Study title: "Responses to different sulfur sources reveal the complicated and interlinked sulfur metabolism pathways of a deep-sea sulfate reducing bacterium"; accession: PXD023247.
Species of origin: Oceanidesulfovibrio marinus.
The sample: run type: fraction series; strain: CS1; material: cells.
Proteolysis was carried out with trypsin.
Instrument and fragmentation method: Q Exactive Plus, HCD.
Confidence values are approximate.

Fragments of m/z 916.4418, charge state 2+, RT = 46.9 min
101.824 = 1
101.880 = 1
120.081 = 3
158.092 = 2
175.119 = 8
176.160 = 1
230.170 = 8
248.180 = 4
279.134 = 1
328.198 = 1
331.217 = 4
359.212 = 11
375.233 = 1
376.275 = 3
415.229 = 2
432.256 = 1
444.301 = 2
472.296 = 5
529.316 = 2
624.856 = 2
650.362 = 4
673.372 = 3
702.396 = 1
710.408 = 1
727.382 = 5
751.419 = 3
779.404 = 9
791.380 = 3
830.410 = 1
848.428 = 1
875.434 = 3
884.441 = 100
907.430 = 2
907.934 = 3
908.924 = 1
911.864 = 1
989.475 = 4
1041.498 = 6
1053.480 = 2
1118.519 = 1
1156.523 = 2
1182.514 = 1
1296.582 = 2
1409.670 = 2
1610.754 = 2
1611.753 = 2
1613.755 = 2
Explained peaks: 175.12 -> y_1 +R; 432.26 -> y_4 +SGL; 650.36 -> y_6 +FA; 779.40 -> y_7 +E; 1041.50 -> y_9 +FD; 1156.52 -> y_10 +D; 359.21 -> b_1 +(tmt)-E; 472.30 -> b_2 +L; 529.32 -> b_3 +G; 791.38 -> b_5 +M(ox)D; 1053.48 -> b_7 +FD; 1182.51 -> b_8 +E; 158.09 -> y_1-NH3; 328.20 -> y_3-NH3; 415.23 -> y_4-NH3; 1296.58 -> y_12-CH4SO; 1409.67 -> y_13-CH4SO; 727.38 -> b_5-CH4SO; 989.48 -> b_7-CH4SO; 1118.52 -> b_8-CH4SO; 331.22 -> a_1; 444.30 -> a_2; 884.44 -> precursor-CH4SO++; 907.43 -> precursor-H2O++; 907.93 -> precursor-NH3++; 120.08 -> immonium F; 230.17 -> whole tag
Proposed peptide: (tmt)-ELGM(ox)DFDEFASGLR
P(correct): 0.99
Mods: a TMT 6/10/11-plex tag on the N-terminus and oxidation on M4 | Precursor error: +1.6 ppm | Explained intensity: 84% | Bond coverage: 9 of 13 | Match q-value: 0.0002 | Source protein: PilT/PilU family type 4a pilus ATPase (DQK91_14980, A0A6P1ZDQ2) | Position in protein: 188-201 | Observed mass: 1830.869 Da | Order taken from the database: F6-D7, F9-A10, S11-L13